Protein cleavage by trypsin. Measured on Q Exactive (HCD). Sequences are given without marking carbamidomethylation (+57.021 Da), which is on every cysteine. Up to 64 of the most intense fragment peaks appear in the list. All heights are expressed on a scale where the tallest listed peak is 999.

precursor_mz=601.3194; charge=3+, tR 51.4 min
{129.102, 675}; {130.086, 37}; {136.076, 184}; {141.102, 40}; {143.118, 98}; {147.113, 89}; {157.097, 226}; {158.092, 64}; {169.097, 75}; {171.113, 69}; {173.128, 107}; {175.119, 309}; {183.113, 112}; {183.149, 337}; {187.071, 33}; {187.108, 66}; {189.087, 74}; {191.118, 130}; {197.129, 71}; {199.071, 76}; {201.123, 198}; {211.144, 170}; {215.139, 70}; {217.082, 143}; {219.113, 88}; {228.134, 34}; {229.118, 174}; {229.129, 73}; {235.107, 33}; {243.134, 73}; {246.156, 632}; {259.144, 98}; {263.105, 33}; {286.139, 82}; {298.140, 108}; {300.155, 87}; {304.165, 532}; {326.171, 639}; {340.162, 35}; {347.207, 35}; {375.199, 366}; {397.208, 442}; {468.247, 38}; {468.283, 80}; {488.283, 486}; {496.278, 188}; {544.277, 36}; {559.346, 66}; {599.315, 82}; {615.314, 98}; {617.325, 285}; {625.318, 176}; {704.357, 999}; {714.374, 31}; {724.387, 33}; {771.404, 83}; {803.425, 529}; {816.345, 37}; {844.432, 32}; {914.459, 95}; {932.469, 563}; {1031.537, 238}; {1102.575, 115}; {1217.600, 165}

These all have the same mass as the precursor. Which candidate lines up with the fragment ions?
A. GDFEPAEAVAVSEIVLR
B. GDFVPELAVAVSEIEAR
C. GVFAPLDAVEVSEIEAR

GVFAPLDAVEVSEIEAR, choice C.

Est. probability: 0.99
Fragment matches:
a2: 129.10
int(AP-CO): 141.10
int(AV-CO): 143.12
b2: 157.10
y1-NH3: 158.09
int(AP): 169.10
int(AV): 171.11
y1: 175.12
int(PL-CO): 183.15
int(DA): 187.07
int(VS): 187.11
int(SE-CO): 189.09
int(FA-CO): 191.12
int(SE-H2O): 199.07
int(LD-CO): 201.12
int(PL): 211.14
int(EI-CO): 215.14
int(SE): 217.08
int(FA): 219.11
int(LD): 229.12
y2-NH3: 229.13
int(EI): 243.13
y2: 246.16
int(DAV): 286.14
int(LDA): 300.16
b3: 304.17
int(PLD): 326.17
a4: 347.21
b4: 375.20
int(APLD): 397.21
y4: 488.28
int(PLDAV): 496.28
y5-H2O: 599.32
y5: 617.33
int(PLDAVE): 625.32
y6: 704.36
y13^2: 714.37
b8: 771.40
y7: 803.43
y8-H2O: 914.46
y8: 932.47
y9: 1031.54
y10: 1102.58
y11: 1217.60